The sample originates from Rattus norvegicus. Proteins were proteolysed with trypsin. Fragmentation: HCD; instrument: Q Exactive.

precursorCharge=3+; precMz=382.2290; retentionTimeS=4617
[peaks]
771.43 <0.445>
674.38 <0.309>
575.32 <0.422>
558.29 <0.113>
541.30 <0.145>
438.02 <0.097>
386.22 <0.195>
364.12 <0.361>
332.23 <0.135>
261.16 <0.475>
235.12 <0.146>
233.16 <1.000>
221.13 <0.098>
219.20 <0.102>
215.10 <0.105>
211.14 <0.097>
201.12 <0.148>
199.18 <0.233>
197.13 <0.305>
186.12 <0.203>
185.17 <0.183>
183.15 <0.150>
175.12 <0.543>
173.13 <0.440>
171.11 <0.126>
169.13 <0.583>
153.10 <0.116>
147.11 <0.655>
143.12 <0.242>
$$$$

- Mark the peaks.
  y(1) 147.11
y(3) 332.23
y(5) 575.32
y(6) 674.38
y(7) 771.43
y(7)++ 386.22
b(2) 261.16
y(5)-NH3 558.29
a(2) 233.16
internal-PV-CO 169.13
internal-LP-CO 183.15
internal-GK 186.12
internal-PV 197.13
internal-LP 211.14

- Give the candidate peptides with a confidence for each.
  FLLPVNEGKK
ID confidence: 99%

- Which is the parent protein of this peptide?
  Ribosome maturation protein SBDS (Sbds, Q5RK30), residues 176 to 185.